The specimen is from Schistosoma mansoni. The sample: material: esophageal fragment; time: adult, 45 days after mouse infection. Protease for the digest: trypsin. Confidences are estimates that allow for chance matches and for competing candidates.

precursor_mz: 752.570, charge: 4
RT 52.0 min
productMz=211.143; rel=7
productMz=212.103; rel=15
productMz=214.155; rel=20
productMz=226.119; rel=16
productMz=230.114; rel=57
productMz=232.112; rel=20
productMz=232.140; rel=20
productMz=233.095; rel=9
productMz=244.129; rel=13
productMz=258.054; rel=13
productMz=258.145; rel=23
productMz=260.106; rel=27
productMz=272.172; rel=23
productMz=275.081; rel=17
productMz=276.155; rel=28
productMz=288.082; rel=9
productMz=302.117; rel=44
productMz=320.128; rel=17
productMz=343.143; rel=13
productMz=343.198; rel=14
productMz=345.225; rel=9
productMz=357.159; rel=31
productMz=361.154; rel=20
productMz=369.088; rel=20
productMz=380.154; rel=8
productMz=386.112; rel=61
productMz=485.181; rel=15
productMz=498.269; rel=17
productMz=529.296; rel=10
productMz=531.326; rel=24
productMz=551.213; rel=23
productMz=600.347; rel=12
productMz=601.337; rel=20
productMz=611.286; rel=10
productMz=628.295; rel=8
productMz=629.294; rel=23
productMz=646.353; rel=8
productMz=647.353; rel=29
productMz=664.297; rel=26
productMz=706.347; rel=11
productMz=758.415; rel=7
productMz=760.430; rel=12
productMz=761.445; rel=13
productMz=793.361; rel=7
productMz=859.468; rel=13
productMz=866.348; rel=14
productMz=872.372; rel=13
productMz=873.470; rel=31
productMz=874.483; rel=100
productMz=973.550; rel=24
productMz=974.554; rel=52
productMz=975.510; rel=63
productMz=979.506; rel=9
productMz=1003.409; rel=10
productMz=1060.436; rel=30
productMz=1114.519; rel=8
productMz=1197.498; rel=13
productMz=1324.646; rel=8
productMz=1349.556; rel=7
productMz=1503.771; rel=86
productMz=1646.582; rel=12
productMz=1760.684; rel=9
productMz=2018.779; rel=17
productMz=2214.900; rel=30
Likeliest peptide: STMMTQLPVC(+57.02)VLC(+57.02)EC(+57.02)HGHSDIC(+57.02)DEK - 90%
PTMs: carbamidomethylation on C10, carbamidomethylation on C13, carbamidomethylation on C15 and carbamidomethylation on C22
Measured neutral mass: 3006.251 Da
Fragment ions: y2 +EK at 276.16, y4 +C(+57.02)D at 551.21, y5 +I at 664.30, y7 +SD at 866.35, y8 +H at 1003.41, y9 +G at 1060.44, y10 +H at 1197.50, y13 +C(+57.02)EC(+57.02) at 1646.58, y16 +C(+57.02)VL at 2018.78, y18 +PV at 2214.90, b3 +STM at 320.13, b7 at 793.36, y2-H2O at 258.15, b3-H2O at 302.12, int(MTQ-H2O) at 343.14, int(TQL) at 343.20, int(PVC(+57.02)) at 357.16, int(MTQ) at 361.15